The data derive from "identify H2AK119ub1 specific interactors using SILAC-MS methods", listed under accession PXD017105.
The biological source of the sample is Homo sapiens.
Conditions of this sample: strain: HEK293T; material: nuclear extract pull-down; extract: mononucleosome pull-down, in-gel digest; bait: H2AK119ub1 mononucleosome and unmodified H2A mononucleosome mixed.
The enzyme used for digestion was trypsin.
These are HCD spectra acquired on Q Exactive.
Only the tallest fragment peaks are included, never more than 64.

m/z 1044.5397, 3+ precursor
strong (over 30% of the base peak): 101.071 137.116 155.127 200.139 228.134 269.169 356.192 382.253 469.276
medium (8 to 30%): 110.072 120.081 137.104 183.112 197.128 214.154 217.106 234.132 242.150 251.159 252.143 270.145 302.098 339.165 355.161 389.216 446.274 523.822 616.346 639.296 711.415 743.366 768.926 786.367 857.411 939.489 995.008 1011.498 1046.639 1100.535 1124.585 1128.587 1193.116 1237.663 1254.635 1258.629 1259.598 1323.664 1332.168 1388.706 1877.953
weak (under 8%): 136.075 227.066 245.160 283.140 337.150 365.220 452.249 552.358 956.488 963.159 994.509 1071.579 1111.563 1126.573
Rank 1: NLQLFMENK(+8)QPEDDLFDR(+10)LNTGILNK(+8)
Estimated confidence: 99%
Theoretical neutral mass: 3130.5968 Da
Precursor error: +0.2 ppm
Explained intensity: 75%
From protein: DNA topoisomerase 1 (TOP1, P11387)
Protein's organism: Homo sapiens
Residues the ladder does not order: N1-L2, P11-D13, L15-D17, R18-T21, G22-I23
What each peak is:
y1 155.127
y2 269.169
y3 382.253
y5 552.358
y9 1046.639
y9^2 523.822
y12^2 711.415
y13^2 768.926
y16 1877.953
y16^2 939.489
y18^2 1071.579
y19^2 1128.587
y20^2 1193.116
y21^2 1258.629
y22^2 1332.168
y23^2 1388.706
b2 228.134
b3 356.192
b4 469.276
b5 616.346
b9 1126.573
b10 1254.635
y1-H2O 137.116
y2-H2O 251.159
y2-NH3 252.143
y17-H2O^2 994.509
y17-NH3^2 995.008
y22-NH3^2 1323.664
b3-NH3 339.165
b4-NH3 452.249
a2 200.139
int(LQ-CO) 214.154
int(LQ) 242.150
int(QPE-H2O) 337.150
int(QPE) 355.161
int(QLF) 389.216
imm Q 101.071
imm F 120.081